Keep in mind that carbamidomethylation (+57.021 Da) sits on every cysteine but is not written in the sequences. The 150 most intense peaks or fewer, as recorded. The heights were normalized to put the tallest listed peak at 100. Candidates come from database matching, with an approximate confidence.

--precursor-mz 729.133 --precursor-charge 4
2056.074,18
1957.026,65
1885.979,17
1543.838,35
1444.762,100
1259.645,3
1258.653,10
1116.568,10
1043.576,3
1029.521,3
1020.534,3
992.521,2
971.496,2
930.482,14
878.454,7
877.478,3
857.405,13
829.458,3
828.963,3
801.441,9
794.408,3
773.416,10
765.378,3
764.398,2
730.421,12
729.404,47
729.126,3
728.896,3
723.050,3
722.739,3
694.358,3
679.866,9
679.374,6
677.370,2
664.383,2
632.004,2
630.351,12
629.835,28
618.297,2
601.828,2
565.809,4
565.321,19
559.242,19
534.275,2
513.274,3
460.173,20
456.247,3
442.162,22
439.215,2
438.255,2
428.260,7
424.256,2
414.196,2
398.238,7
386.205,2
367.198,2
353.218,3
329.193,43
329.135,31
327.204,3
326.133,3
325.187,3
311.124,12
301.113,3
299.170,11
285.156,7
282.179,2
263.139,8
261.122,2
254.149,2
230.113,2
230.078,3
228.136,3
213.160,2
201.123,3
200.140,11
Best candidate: EVTMVANLVADNLVSVGASLEHVHVPGR
Confidence: probable, 90%
Elemental formula: C126H209N37O40S
Matched intensity: 61%
Bonds covered: 16 of 27
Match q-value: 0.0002
Protein match: Dihydroxyacetone kinase (SMACR_02626, A0A8S9A4M4)
Taxon: Sordaria macrospora
Measured neutral mass: 2912.503 Da
Annotation: 200.14 = internal NL-CO, 201.12 = a2, 213.16 = internal LV, 228.14 = internal NL, 230.08 = internal DN, 254.15 = internal VPG, 285.16 = internal VAN, 299.17 = internal ANL, 301.11 = internal ADN, 327.20 = internal NLV, 329.19 = y3, 398.24 = internal VANL, 414.20 = internal ADNL, 428.26 = y4, 565.32 = y5, 565.81 = y10++, 629.84 = y12++, 664.38 = y6, 679.37 = y13++, 801.44 = y7, 828.96 = y16++, 829.46 = y16++ 13C, 877.48 = y17-NH3++, 930.48 = y8, 1043.58 = y9, 1116.57 = b22-H2O++, 1258.65 = y12, 1444.76 = y14, 1543.84 = y15, 1885.98 = y18, 1957.03 = y19, 2056.07 = y20

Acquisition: The analysed material came from Sordaria macrospora. Digestion enzyme: trypsin. The spectra were recorded on Q Exactive HF. Fragments with a clear isotope pattern were recalculated as singly charged ions.